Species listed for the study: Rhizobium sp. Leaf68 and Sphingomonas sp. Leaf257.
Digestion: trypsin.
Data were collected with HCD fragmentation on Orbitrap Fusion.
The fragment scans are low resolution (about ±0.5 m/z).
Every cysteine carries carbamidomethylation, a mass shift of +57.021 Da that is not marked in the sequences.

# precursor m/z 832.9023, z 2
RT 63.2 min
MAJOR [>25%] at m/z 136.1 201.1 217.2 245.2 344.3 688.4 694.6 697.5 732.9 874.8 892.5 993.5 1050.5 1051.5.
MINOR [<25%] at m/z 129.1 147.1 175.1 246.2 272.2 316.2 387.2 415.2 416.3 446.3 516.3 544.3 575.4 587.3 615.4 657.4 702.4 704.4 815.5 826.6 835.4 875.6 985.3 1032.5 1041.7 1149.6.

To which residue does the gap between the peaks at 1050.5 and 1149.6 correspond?
Taking the difference yields 99.1, in agreement with valine (V), residue mass 99.1.

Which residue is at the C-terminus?
Arginine, symbol R.

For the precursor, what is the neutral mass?
Neutral mass: 1663.790 Da; formula: (m/z − 1.00728) × 2.

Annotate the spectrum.
175.1 = y1; 201.1 = b2; 246.2 = y2; 272.2 = b3; 446.3 = y4; 516.3 = b5; 575.4 = y5 or y11++; 587.3 = a6; 615.4 = b6; 688.4 = y13-H2O++; 697.5 = y13++; 704.4 = y6; 732.9 = y14++; 835.4 = y7; 892.5 = y8; 993.5 = y9; 1032.5 = y10-H2O; 1050.5 = y10; 1051.5 = y10 M+1; 1149.6 = y11

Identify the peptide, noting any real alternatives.
  AEAPFVGTGMEETVAR - 99%

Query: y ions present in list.
y1, y2, y4, y6, y7, y8, y9, y10, y11, y13 and y14.